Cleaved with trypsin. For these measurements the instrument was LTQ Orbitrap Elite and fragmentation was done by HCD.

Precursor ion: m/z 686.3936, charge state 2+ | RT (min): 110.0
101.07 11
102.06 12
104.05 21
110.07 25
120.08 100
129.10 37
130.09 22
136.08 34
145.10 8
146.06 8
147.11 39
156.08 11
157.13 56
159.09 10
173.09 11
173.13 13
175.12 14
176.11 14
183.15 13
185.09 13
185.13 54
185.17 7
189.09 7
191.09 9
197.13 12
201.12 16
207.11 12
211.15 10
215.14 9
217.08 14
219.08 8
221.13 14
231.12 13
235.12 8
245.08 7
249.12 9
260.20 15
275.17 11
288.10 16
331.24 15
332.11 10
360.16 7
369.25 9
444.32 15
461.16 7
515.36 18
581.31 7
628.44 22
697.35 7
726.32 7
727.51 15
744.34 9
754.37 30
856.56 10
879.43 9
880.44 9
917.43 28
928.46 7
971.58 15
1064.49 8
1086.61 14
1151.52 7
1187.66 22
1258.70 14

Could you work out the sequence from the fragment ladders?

The neutral mass is 1370.773 Da for the 2+ precursor at m/z 686.3936.

y series, reading in from the C-terminus, initial value water plus a proton (19.018):
y1 147.11: +128.09 = K
y2 260.20: +113.09 = L/I
y3 331.24: +71.04 = A
y4 444.32: +113.08 = L/I
y5 515.36: +71.04 = A
y6 628.44: +113.08 = L/I
y7 727.51: +99.07 = V
y8 856.56: +129.05 = E
y9 971.58: +115.02 = D
y10 1086.61: +115.03 = D
y11 1187.66: +101.05 = T
y12 1258.70: +71.04 = A
Delta (MH+ - last y): 113.08 = L/I

b series (read from the N-terminus; start 1.007, a proton):
b2 185.13: +184.12 = possibly A + L/I
b? 744.34: +559.21 = a gap, left open
b? 928.46: +184.12 = possibly A + L/I

The peptide comes out as IATDDEVLALAIK, calculated mass 1370.766 Da. The steps do not tell L from I, so the letters chosen there are not shown by the ladders.

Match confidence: firm
Annotation:
- immonium E, 102.06
- y1-H2O, 129.10
- y1-NH3, 130.09
- y1, 147.11
- a2, 157.13
- b2, 185.13
- y2, 260.20
- y3, 331.24
- TDD internal, 332.11
- LALA internal, 369.25
- y4, 444.32
- TDDE internal, 461.16
- y5, 515.36
- y6, 628.44
- b7-H2O, 726.32
- y7, 727.51
- b7, 744.34
- y8, 856.56
- b9, 928.46
- y9, 971.58
- y10, 1086.61
- y11, 1187.66
- y12, 1258.70